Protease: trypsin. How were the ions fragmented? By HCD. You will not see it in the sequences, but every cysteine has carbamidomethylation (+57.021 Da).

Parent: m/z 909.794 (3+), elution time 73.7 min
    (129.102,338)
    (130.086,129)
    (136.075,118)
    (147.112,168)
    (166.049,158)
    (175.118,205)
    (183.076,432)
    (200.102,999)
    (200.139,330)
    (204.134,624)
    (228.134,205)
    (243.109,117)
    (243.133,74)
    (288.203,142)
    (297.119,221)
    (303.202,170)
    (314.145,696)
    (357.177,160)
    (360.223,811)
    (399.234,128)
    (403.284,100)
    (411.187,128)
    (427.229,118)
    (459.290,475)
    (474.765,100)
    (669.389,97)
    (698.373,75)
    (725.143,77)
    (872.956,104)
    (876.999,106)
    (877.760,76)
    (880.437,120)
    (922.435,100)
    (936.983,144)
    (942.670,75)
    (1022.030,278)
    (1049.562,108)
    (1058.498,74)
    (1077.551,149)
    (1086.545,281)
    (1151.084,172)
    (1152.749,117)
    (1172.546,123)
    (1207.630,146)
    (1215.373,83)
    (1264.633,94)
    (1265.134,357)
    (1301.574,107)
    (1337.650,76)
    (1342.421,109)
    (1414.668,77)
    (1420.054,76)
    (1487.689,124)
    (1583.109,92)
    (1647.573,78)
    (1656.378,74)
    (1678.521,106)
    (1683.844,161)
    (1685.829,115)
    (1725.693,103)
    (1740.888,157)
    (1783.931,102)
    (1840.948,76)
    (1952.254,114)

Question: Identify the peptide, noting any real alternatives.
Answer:
#1 AQNLEEGIEYEFRVYAENIVGVGK (99%)

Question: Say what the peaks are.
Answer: 147.112 is y1, 204.134 is y2, 303.202 is y3, 360.223 is y4, 459.290 is y5, 1049.562 is y10, 936.983 is y16²⁺, 1022.030 is y18²⁺, 1086.545 is y19²⁺, 1264.633 is y22²⁺, 200.102 is b2, 314.145 is b3, 427.229 is b4, 129.102 is y1-H2O, 130.086 is y1-NH3, 669.389 is y7-NH3, 399.234 is y8-H2O²⁺, 1077.551 is y19-H2O²⁺, 183.076 is b2-NH3, 297.119 is b3-NH3, 200.139 is int(NL-CO), 228.134 is int(NL), 243.109 is int(QN), 243.133 is int(LE), 357.177 is int(NLE), 136.075 is imm. Y

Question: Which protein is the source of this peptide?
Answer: Titin (TTN, Q8WZ42), residues 24411 to 24434.

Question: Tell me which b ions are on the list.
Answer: b2, b3 and b4.

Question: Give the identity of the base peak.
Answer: The annotation at m/z 200.102 is b2, which stands for the first 2 residues (AQ), charge 1+.